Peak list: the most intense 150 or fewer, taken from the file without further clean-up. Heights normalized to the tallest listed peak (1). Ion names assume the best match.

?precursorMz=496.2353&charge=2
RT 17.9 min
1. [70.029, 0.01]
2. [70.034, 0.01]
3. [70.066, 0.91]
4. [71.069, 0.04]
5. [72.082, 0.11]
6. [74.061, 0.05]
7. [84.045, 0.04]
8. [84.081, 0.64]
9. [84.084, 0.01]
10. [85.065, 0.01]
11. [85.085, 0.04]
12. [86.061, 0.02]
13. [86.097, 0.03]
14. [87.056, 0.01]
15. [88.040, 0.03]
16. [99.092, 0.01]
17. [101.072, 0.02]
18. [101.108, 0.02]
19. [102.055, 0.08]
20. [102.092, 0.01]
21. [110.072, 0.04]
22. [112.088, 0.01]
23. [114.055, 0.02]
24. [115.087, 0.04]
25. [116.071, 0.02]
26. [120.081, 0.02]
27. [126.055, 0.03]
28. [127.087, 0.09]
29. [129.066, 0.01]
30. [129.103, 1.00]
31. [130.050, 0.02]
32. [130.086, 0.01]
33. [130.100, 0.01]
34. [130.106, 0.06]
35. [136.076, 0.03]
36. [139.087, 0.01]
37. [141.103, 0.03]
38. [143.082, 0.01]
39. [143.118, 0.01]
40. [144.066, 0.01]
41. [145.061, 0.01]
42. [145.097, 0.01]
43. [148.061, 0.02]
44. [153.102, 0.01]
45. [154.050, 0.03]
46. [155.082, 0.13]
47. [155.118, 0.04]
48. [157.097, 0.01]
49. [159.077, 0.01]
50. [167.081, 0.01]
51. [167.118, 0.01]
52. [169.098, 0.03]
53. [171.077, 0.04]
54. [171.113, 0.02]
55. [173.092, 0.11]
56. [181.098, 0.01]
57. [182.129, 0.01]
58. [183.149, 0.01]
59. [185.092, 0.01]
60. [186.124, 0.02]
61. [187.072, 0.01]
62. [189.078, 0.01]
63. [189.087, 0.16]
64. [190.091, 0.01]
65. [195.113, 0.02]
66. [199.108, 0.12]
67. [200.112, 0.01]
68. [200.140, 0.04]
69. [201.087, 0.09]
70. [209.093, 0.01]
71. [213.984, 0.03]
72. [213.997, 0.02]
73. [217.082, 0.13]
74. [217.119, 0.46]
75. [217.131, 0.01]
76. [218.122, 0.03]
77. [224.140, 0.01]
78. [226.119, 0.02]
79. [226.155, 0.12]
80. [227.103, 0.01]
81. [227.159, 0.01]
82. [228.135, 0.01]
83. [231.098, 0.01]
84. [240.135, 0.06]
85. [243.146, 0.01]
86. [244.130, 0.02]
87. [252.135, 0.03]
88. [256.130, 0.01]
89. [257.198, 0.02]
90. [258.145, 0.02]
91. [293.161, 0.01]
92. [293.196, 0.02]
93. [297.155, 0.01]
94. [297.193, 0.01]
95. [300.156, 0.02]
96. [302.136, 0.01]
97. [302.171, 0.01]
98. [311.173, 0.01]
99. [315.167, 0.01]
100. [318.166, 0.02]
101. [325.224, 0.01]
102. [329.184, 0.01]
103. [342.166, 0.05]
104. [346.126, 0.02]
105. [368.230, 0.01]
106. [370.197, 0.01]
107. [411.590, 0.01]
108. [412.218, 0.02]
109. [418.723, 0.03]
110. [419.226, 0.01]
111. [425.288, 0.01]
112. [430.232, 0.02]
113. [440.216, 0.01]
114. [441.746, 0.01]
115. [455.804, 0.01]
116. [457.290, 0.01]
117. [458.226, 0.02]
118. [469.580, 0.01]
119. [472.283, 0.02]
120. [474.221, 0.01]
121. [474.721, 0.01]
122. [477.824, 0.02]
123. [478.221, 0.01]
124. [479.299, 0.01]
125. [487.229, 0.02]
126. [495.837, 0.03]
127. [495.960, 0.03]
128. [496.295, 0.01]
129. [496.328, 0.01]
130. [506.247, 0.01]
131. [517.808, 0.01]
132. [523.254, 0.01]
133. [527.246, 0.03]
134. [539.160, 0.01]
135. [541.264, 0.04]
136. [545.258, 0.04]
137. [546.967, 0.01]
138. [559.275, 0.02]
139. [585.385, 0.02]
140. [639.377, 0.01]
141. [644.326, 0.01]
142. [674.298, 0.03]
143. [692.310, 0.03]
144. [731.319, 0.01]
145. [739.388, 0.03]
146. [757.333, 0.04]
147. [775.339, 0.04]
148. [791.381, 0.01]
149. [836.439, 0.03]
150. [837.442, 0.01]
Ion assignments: y2 +PT = 217.119; y3 +T = 318.166; b2 +SE = 217.082; b3 +E = 346.126; b4 +K = 474.221; b5 +A = 545.258; b6 +E = 674.298; y1-H2O = 102.055; y2-H2O = 199.108; y3-H2O = 300.156; b5-H2O = 527.246; b7-H2O = 757.333; a2 = 189.087; prec-H2O(2+) = 487.229; AET internal = 302.136; EKA-H2O internal = 311.173; EKA internal = 329.184; KAET internal = 430.232; EEKA internal = 458.226; imm(P) = 70.066; imm(T) = 74.061; imm(E-H2O) = 84.045; imm(K-NH3) = 84.081; imm(K) = 101.108; imm(P) isotope = 71.069; imm(K-NH3) isotope = 85.085; a2 isotope = 190.091; y2-H2O isotope = 200.112; y2 isotope = 218.122
Top hit: SEEKAETPT [near certain]
Error: +5.5 ppm
Matched intensity: 45%
Bonds covered: 6 of 8
Protein: Eukaryotic translation initiation factor 5B (EIF5B, O60841)
Organism: Homo sapiens
Observed mass: 990.456 Da

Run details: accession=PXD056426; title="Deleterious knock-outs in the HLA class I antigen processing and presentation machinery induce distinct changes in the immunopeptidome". Taxon: Homo sapiens. Experimental condition: strain: HAP1; material: cultured cells; extract: HLA class I immunopeptides (W6/32 immunoprecipitation). The analysis was done without digesting the sample with a protease. MS2 spectra: HCD, acquired on Q Exactive HF.